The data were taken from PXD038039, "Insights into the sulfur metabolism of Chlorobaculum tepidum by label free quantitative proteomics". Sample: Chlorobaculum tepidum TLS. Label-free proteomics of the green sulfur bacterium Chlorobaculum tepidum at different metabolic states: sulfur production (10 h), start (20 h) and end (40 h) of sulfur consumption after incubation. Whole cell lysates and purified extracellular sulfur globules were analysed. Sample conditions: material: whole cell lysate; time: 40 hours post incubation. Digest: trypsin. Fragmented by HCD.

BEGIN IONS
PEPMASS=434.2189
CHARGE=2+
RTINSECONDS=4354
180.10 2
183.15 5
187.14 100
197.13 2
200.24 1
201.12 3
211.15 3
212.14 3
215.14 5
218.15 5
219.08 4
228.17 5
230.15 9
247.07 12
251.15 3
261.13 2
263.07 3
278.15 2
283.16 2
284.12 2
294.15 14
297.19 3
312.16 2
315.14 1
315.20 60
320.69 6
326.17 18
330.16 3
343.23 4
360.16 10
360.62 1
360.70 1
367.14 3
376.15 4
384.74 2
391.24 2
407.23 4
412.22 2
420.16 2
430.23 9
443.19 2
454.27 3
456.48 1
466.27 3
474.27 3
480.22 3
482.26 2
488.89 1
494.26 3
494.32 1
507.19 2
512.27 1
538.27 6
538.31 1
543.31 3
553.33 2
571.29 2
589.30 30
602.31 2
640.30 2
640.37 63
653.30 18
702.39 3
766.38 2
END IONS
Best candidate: TIDMLM[+15.9949]K
Posterior probability: 0.75
Lower-ranked matches: TIDM[+15.9949]LMK (prob. 0.20)
Protein match: Small ribosomal subunit protein uS10 (rpsJ, Q8KAH1)
Taxon: Chlorobaculum tepidum
Observed mass: 866.423 Da
Annotation (top candidate):
* 187.14 = a2
* 589.30 = y5-CH4SO
* 653.30 = y5
* 294.15 = y2
* 360.16 = int. IDM
* 230.15 = y2-CH4SO
* 538.27 = y4
* 215.14 = b2
* 343.23 = y3-CH4SO
* 407.23 = y3
* 474.27 = y4-CH4SO
* 702.39 = y6-CH4SO
* 330.16 = b3
* 261.13 = y4-NH3²⁺
* 312.16 = b3-H2O
* 443.19 = b4-H2O
* 507.19 = int. DMLM[+15.9949]
* 766.38 = y6
* 197.13 = b2-H2O